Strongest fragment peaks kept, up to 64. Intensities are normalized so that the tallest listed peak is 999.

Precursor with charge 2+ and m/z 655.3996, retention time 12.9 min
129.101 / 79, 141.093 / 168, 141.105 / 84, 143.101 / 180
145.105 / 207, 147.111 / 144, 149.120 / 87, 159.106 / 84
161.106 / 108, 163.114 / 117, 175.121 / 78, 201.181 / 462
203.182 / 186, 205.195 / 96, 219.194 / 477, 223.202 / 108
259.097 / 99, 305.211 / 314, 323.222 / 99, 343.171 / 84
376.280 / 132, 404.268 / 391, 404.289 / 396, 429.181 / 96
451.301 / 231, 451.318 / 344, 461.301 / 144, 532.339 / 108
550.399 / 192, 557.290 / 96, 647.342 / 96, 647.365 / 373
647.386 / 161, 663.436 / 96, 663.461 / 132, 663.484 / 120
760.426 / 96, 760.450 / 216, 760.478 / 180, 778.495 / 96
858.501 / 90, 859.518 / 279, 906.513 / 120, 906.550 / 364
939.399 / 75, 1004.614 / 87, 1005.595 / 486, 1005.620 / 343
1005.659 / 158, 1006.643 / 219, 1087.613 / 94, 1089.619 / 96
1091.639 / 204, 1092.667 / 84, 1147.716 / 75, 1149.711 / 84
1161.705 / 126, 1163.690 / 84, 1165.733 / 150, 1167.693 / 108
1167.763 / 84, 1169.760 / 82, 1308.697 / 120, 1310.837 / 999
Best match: [+304.2054]-VGADIVK[+304.2054] [98%]
Chemical formula: C45[13C]14H104N14[15N]2O16
Theoretical neutral mass: 1308.8227 Da
Mass error: -29.0 ppm
Intensity explained: 22%
Cleavages seen: 6 of 6
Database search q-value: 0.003
Fragment ions: 305.21 -> whole tag | 376.28 -> a_1 | 451.32 -> y_1 | 461.30 -> b_2 | 532.34 -> b_3 | 647.37 -> b_4 | 760.45 -> b_5 | 760.48 -> y_4-H2O | 778.50 -> y_4 | 859.52 -> b_6 | 906.55 -> y_6

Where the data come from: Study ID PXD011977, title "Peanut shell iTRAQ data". The sample originates from Arachis hypogaea. Sample details: run type: fraction series; material: shell; extract: high-pH reversed-phase peptide fraction; itraq channels: mixed treatment conditions. The protein sample was treated with trypsin for digestion. MS used: TripleTOF 5600.